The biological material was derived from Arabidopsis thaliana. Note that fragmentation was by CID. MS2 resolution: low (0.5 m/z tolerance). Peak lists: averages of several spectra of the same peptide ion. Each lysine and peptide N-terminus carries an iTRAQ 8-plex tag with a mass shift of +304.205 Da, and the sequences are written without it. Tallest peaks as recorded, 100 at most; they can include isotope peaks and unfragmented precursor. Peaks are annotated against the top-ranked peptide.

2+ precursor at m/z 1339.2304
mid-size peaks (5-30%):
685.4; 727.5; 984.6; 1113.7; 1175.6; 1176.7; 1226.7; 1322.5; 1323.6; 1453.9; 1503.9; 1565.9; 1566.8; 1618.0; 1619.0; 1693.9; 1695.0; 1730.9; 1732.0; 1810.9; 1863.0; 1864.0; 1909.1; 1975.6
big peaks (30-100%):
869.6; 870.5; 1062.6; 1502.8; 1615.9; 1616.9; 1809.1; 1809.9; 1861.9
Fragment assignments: y8 869.6, y9 +D 984.6, y13 1502.8, y14 +I 1615.9, y15 +D 1730.9, y16 +M 1861.9, b7 1062.6, b8 +I 1175.6, b11 +YNL 1565.9, b12 +Q 1693.9, b13 +D 1809.1, b4-H2O 685.4, y8 iso1 870.5, b8 iso1 1176.7, y13 iso1 1503.9, b11 iso1 1566.8, y14 iso1 1616.9, b12 iso1 1695.0, y15 iso1 1732.0, b13 iso1 1809.9, y16 iso1 1863.0
Interpretation: SIPTIMDIYNLQDVVAPSQLR
Reliability: strong
PTMs: only the fixed ones | Molecular formula: C112[13C]7H197N30[15N]O36S | Monoisotopic mass: 2676.4463 Da | Matched intensity: 81% | Protein match: NADH dehydrogenase [ubiquinone] 1 alpha subcomplex subunit 6 (At3g12260, Q9LHI0) | Protein positions: 36-56